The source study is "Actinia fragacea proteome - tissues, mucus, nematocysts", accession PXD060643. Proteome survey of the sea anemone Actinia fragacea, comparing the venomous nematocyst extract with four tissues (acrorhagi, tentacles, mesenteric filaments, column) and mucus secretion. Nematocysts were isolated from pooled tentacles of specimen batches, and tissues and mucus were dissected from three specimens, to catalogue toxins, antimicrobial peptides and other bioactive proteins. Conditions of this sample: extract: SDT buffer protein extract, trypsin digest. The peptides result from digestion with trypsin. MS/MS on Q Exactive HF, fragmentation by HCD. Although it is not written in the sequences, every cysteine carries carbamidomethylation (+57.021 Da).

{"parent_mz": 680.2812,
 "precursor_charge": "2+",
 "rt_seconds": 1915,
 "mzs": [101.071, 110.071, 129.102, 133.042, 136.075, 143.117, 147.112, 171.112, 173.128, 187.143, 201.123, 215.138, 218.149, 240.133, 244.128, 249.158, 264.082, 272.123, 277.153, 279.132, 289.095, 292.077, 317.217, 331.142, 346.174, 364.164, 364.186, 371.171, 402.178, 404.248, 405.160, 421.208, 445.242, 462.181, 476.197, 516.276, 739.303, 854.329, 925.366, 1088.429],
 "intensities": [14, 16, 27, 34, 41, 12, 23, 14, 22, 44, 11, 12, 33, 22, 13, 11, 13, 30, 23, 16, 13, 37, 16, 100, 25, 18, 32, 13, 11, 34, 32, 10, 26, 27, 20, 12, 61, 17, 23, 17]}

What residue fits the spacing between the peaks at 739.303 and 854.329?
The gap comes to 115.026. The residue that fits is aspartate (D), residue mass 115.027.

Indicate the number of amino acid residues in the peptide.
12 residues in total.

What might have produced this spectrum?
DGVYADPYDGCK [high]

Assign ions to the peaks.
739.303 y6, 136.075 Y immonium, 133.042 C(cam) immonium, 272.123 b3, 129.102 y1-H2O, 147.112 y1, 925.366 y8, 364.164 y3, 854.329 y7, 1088.429 y9, 244.128 a3

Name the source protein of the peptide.
Amine oxidase (LOC116296883, A0A6P8HWT9, Actinia tenebrosa), residues 35 to 46 (other genes whose proteins hold it: 1).

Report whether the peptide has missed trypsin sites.
None were missed.

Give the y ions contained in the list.
y1, y3, y6, y7, y8 and y9.